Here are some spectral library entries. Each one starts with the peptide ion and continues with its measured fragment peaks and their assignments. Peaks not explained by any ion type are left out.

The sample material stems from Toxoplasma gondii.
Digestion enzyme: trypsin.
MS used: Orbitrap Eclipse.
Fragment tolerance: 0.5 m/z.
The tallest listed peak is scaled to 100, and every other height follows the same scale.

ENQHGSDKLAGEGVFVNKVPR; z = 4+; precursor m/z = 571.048
120.0:30 "F immonium"|226.1:18 "b2-18"|244.1:10 "b2"|272.2:34 "y2"|371.3:30 "y3"
482.4:12 "y4-17"|499.4:26 "y4"|505.5:24 "b9^2+ or y14^3+"|566.9:84 "p-18^4+"|601.7:53 "y11^2+"
613.4:57 "y5"|614.4:23 "y5 13C"|637.2:100 "y12^2+"|662.6:17 "b13^2+"|693.7:18 "y13^2+"
711.8:11 "b14^2+"|712.5:36 "y6"|713.5:11 "y6 13C"|750.3:18 "b7-18"|768.4:15 "b7"
785.6:11 "b15^2+"|859.6:24 "y7"
Reliability: secure, 99%

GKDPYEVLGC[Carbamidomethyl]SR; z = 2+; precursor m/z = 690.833
136.0:13 "Y immonium"|169.2:17 "b2-17"|186.1:42 "b2"|283.3:21 "b3-18"|301.1:41 "b3"
479.3:28 "y4"|540.9:32 "y9^2+"|561.3:13 "b5"|592.4:41 "y5"|593.3:14 "y5 13C"
672.5:30 "b6-18"|682.2:17 "p-18^2+"|820.4:21 "y7"|821.5:12 "y7 13C"|983.4:15 "y8"
1080.6:100 "y9"|1081.7:53 "y9 13C"|1195.7:25 "y10"|1196.6:13 "y10 13C"
Reliability: secure, 99%

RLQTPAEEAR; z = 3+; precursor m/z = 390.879
86.1:69 "L/I immonium"|175.1:59 "y1"|246.2:85 "y2"|270.2:61 "b2"|370.3:32 "a3"
375.3:30 "y3"|398.3:56 "b3"|399.2:20 "b3 13C"|463.7:33 "b8^2+"|504.3:46 "y4"
505.3:18 "y4 13C"|575.3:100 "y5"|576.3:34 "y5 13C"|672.4:74 "y6"|673.3:29 "y6 13C"
Reliability: secure, 99%